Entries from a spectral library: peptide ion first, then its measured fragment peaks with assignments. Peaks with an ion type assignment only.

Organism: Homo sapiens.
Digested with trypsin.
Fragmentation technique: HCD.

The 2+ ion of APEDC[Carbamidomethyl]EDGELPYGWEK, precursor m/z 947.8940
136.075	281	Y immonium
141.102	150	a2
147.113	129	y1
159.092	183	W immonium
169.097	175	b2
221.091	46	internal YG
227.102	81	internal PE
258.143	124	y2-H2O
276.154	195	y2
298.139	59	b3
318.146	49	internal PYG
342.130	257	internal PED
413.164	168	b4
462.232	136	y3
519.255	318	y4
631.202	42	internal PEDC[Carbamidomethyl]E
682.314	44	y5
702.235	64	b6
779.373	999	y6
817.265	126	b7
892.454	193	y7
912.370	136	y15²⁺
1003.330	77	b9
1021.501	61	y8
1078.511	244	y9
1116.413	183	b10
1193.550	228	y10
1322.589	125	y11
1597.662	145	y13
Estimated confidence: high

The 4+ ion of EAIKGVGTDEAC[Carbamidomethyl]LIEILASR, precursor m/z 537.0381
102.055	163	a1
133.043	359	C(cam) immonium
173.092	55	a2
175.119	125	y1
183.077	50	b2-H2O
199.181	81	internal LI-CO
201.087	60	b2
215.139	94	internal IE-CO
227.176	56	internal LI
243.135	121	internal IE
245.076	58	internal DE
262.151	122	y2
316.159	53	y3-NH3
333.188	547	y3
446.272	603	y4
500.749	56	b10²⁺
527.264	58	b11-H2O²⁺
559.357	425	y5
580.346	210	b6-H2O
598.358	50	b6
616.286	65	b12²⁺
670.389	113	y6-H2O
688.400	999	y6
801.484	231	y7
853.442	79	b9-H2O
871.453	62	b9
982.485	62	b10-H2O
1000.496	51	b10
1053.518	55	b11-H2O
1071.529	103	b11
1213.558	52	b12-H2O
1231.564	73	b12
Estimated confidence: high